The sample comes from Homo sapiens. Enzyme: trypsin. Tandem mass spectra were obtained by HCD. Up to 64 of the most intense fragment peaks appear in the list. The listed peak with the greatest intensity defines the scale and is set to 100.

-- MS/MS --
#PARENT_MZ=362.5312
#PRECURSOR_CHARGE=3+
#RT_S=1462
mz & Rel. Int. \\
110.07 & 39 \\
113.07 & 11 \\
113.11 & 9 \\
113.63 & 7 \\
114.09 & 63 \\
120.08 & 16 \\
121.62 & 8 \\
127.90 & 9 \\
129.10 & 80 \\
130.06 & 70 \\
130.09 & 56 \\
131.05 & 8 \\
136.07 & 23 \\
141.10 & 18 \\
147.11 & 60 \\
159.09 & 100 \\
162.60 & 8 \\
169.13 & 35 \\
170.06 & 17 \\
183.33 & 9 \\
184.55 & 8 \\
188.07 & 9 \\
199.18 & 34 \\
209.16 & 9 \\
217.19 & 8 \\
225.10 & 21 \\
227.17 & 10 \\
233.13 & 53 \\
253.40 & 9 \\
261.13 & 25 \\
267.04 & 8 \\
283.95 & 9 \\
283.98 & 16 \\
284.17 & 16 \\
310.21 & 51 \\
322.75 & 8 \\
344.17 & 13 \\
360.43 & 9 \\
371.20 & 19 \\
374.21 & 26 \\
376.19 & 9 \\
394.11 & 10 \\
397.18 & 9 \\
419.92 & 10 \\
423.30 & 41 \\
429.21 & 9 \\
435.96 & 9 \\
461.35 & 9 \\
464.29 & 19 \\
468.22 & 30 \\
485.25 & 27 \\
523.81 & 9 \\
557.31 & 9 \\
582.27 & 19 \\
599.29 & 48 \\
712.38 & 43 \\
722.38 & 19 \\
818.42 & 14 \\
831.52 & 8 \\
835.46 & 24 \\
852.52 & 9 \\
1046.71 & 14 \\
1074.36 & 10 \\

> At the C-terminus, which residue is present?
Lysine (K)

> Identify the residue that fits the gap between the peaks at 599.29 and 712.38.
Delta = 113.09; match: leucine or isoleucine (L/I) (residue mass 113.08).

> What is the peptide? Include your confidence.
#1 M[Oxidation]ILLNNSHK, 0.99

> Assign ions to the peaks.
- 110.07: H immonium
- 129.10: y1-H2O
- 130.09: y1-NH3
- 147.11: y1
- 233.13: a2
- 261.13: b2
- 284.17: y2
- 310.21: b3-CH4SO
- 371.20: y3
- 374.21: b3
- 423.30: b4-CH4SO
- 429.21: int. LNNS
- 468.22: y4-NH3
- 485.25: y4
- 582.27: y5-NH3
- 599.29: y5
- 712.38: y6

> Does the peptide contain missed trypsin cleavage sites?
It has none.